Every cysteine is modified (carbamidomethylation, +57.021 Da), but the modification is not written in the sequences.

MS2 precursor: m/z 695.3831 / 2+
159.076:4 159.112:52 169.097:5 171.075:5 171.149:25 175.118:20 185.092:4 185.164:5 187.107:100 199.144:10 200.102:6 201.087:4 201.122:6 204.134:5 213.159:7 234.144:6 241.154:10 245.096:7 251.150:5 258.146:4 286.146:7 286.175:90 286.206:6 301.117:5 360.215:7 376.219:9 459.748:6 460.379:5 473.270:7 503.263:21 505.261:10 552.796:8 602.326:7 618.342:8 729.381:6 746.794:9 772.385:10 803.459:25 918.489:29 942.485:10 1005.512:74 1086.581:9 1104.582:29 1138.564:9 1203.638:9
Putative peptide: SVVVSN[+0.9840]GKLEAASK
Confidence in the match: firm, 99%
Alternatives: none
Error: +0.4 ppm; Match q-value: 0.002; Precursor neutral mass: 1388.752 Da
Assigned peaks:
159.08: internal AS
159.11: a2+
169.10: b2-H2O+
171.15: internal VV-CO
187.11: b2+
199.14: internal VV
201.09: internal EA
234.14: y2+
286.18: b3+
376.22: y4+
459.75: y9++
503.26: y10++
505.26: y5+
552.80: y11++
602.33: y12++
618.34: y6+
803.46: y8+
918.49: y9+
1005.51: y10+
1086.58: y11-H2O+
1104.58: y11+
1203.64: y12+

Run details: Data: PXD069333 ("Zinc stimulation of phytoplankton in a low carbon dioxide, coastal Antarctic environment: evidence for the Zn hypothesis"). Conditions of this sample: organism: marine phytoplankton community (marine metagenome); material: seawater particulate biomass on GFF filter; setting: coastal Antarctic surface ocean, shipboard incubation. The digesting enzyme was trypsin. MS used: Orbitrap Fusion.